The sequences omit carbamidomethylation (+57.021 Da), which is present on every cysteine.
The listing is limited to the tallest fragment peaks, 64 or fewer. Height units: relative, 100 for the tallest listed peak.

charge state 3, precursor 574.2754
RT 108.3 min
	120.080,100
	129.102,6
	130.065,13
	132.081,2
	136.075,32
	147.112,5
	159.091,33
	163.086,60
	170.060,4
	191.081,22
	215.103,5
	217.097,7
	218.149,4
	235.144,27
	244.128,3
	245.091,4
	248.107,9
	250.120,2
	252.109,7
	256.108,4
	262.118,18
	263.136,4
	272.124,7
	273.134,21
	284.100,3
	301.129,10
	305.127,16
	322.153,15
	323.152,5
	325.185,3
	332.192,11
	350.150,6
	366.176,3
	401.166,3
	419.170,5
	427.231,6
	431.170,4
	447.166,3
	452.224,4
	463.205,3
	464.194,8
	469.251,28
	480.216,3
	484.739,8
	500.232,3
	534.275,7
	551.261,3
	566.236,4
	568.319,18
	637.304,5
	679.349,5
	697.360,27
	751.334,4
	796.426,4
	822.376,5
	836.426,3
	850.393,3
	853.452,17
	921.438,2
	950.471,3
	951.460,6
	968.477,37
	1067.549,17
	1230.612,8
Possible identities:
* [Carbamyl]-FNWYVDGVEVHNAK [fair]
Neutral mass: 1719.804 Da
Peak annotations: y1 147.112 | y2 218.149 | y3 332.192 | y4 469.251 | y5 568.319 | y6 697.360 | y7 796.426 | y8 853.452 | y8^2+ 427.231 | y9 968.477 | y9^2+ 484.739 | y10 1067.549 | y10^2+ 534.275 | y11 1230.612 | b1 191.081 | b2 305.127 | y1-H2O 129.102 | y4-NH3 452.224 | y6-H2O 679.349 | y8-NH3 836.426 | y9-H2O 950.471 | y9-NH3 951.460 | a1 163.086 | a3 463.205 | internal VD 215.103 | internal YV-CO 235.144 | internal HN 252.109 | internal YV 263.136 | internal VDG 272.124 | internal NW-CO 273.134 | internal NW 301.129 | internal WY-CO 322.153 | internal WY 350.150 | internal EVH 366.176 | internal DGVE 401.166 | internal NWY 464.194 | internal EVHN 480.216 | Imm-F 120.080 | Imm-Y 136.075 | Imm-W 159.091

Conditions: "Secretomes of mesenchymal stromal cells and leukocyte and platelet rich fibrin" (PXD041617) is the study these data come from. The sample analysed here came from Homo sapiens. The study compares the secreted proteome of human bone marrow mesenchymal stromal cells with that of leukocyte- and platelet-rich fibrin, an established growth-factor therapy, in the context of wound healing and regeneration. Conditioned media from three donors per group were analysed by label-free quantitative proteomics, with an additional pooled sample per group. Sample conditions: material: L-PRF conditioned medium; extract: conditioned medium, 3 kDa ultrafiltration. Digest: trypsin. Fragmentation by HCD; spectra measured on LTQ Orbitrap Elite.